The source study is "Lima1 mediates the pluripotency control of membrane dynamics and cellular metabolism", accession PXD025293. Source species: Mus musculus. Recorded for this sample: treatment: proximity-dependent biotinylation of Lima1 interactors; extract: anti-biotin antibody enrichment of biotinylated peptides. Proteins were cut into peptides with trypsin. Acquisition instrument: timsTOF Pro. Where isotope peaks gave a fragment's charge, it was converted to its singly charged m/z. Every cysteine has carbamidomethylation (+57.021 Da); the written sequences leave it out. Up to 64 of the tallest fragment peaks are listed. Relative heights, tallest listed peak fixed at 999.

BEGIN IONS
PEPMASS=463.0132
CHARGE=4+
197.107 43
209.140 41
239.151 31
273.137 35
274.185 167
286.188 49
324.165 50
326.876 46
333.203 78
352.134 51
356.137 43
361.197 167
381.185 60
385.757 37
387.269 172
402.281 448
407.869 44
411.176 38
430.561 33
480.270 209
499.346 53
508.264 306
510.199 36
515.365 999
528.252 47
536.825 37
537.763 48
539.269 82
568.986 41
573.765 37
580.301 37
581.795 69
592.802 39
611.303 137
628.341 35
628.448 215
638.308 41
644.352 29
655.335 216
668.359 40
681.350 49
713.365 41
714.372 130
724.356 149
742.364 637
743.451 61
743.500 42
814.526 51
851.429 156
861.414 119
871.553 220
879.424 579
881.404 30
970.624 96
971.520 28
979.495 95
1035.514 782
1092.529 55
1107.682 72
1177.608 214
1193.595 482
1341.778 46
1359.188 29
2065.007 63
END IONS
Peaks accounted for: 286.188 = y2-NH3; 324.165 = int(SHV); 333.203 = a3; 361.197 = b3; 381.185 = int(SHVG); 402.281 = y3; 407.869 = b10+++; 480.270 = a4; 508.264 = b4; 515.365 = y4; 611.303 = b10++; 628.448 = y5; 638.308 = b5-NH3; 655.335 = b5; 714.372 = a6; 724.356 = b6-H2O; 742.364 = b6; 814.526 = y6; 851.429 = a7; 861.414 = b7-H2O; 871.553 = y7; 879.424 = b7; 970.624 = y8; 1035.514 = b9; 1107.682 = y9; 1341.778 = y11
Interpretation: RGFFFSHVGWLLVRK
Chance of being right: 99%
Elemental formula: C91H133N25O17
Calculated mass: 1848.0311 Da
Precursor mass error: -4.0 ppm
Cleavages seen: 10 of 14
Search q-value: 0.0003
Measured neutral mass: 1848.024 Da